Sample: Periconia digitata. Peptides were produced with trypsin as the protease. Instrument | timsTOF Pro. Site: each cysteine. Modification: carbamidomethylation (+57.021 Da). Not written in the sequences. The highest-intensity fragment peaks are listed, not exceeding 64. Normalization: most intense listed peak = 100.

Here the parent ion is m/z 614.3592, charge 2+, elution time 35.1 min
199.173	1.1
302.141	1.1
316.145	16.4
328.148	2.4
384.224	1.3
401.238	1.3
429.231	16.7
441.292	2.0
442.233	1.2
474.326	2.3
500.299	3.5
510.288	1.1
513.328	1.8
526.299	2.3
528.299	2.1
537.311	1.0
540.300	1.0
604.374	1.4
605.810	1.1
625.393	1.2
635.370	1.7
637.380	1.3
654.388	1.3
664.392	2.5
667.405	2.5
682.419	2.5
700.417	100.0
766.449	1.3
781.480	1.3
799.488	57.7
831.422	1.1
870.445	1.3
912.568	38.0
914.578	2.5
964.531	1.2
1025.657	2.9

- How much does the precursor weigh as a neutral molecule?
  1226.704 Da, calculated as (m/z − 1.00728) × 2.

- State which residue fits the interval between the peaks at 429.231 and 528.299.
  Subtraction gives 99.068, which matches the residue mass of valine (V) (99.068).

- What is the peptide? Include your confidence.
  1. SDILVPETLLK (99%)

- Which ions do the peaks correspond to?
  474.326: y4 | 700.417: y6 | 799.488: y7 | 912.568: y8 | 1025.657: y9 | 513.328: y9++ | 316.145: b3 | 429.231: b4 | 528.299: b5 | 682.419: y6-H2O | 781.480: y7-H2O | 510.288: b5-H2O | 401.238: a4 | 328.148: internal-PET

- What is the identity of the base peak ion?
  You are looking at y6 at m/z 700.417, which corresponds to the last 6 residues (PETLLK), charge 1+.

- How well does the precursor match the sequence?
  By calculation the m/z is 614.3634, which means an error of -6.8 ppm.

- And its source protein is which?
  60S ribosomal protein L7 (PDIGIT_LOCUS13678, A0A9W4UTL5), residues 45 to 55.